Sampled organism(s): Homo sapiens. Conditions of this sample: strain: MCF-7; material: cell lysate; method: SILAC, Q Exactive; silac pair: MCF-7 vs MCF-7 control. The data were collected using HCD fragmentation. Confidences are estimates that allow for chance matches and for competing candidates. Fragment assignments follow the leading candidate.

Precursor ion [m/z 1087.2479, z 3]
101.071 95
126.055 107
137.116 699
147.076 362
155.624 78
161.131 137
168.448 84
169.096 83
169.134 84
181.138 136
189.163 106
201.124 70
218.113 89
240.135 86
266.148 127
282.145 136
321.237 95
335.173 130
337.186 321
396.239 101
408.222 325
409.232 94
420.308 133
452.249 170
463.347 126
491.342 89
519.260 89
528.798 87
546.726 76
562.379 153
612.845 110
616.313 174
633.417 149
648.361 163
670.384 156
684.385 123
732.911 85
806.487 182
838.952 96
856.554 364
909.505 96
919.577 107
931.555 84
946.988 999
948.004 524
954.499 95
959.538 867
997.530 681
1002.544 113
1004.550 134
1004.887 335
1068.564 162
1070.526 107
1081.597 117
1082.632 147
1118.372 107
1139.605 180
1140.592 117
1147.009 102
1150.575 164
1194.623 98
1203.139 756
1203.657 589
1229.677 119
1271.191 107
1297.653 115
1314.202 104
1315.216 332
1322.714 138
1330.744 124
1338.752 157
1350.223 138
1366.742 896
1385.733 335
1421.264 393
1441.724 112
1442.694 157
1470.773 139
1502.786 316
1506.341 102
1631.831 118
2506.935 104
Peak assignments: {"y1+ +Q": 147.076, "y2+ +A": 218.113, "y5+ +GLM": 519.260, "y6+ +P": 616.313, "y9+ +PRQ": 997.530, "y10+ +A": 1068.564, "y11+ +A": 1139.605, "y13+ +SA": 1297.653, "y15+ +GS": 1441.724, "y20++": 946.988, "y25++": 1150.575, "b3+ +AAP": 240.135, "b4+ +R": 396.239, "b10+": 959.538, "b11++ +P": 528.798, "b13++ +PA": 612.845, "b14++ +A": 648.361, "b15+ +A": 1366.742, "b20++": 909.505, "PAP internal": 266.148, "PPS internal": 282.145, "PPAA internal": 337.186, "PPAAA internal": 408.222, "PPSAV internal": 452.249, "immonium Q": 101.071}
Top hit: AAPRPAPVAQPPAAAPPSAVGSSAAAPRQPGLMAQ via the M+1 peak
How sure: 90%
Modifications: none
Theoretical neutral mass: 3257.7091 Da